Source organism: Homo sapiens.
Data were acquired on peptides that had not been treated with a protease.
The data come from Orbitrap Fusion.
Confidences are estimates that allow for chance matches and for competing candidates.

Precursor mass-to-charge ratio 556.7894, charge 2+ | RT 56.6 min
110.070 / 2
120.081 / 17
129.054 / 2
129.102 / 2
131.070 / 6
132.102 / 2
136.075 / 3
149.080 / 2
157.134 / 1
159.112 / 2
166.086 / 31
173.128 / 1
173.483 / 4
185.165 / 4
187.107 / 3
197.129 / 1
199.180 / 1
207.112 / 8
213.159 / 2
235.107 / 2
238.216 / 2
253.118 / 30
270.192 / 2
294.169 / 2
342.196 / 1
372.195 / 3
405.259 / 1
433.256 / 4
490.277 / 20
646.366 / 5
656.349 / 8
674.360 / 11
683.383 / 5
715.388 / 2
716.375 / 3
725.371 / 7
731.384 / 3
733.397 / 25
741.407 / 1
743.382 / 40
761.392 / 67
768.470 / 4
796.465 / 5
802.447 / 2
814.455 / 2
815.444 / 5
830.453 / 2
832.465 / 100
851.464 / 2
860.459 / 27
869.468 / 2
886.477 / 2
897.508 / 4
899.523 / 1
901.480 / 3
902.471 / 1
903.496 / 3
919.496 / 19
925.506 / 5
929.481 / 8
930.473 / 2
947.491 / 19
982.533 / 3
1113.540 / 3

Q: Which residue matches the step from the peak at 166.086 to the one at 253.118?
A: A difference of 87.032 is observed; it matches serine (S), residue mass 87.032.

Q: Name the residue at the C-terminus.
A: F (phenylalanine).

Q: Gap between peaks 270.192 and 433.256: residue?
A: Observed 163.064, residue mass 163.063, matched to tyrosine (Y).

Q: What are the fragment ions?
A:
y1: 166.086
y2: 253.118
b2: 270.192
b3: 433.256
b4: 490.277
b5^2+: 294.169
b6: 674.360
b7: 761.392
b8: 860.459
b9: 947.491
y2-18: 235.107
b6-18: 656.349
b7-18: 743.382
b7-18^2+: 372.195
b9-18: 929.481
b9-17: 930.473
a3: 405.259
a6: 646.366
a7: 733.397
a8: 832.465
a9: 919.496
int SV-28: 159.112
int SV: 187.107
immonium F: 120.081
immonium Y: 136.075

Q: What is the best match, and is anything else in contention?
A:
1. RLYGPSSVSF - confident, 99%

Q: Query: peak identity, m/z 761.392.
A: m/z 761.392 is assigned as b7, that is, the first 7 residues (RLYGPSS), charge 1+.

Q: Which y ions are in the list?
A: y1 and y2.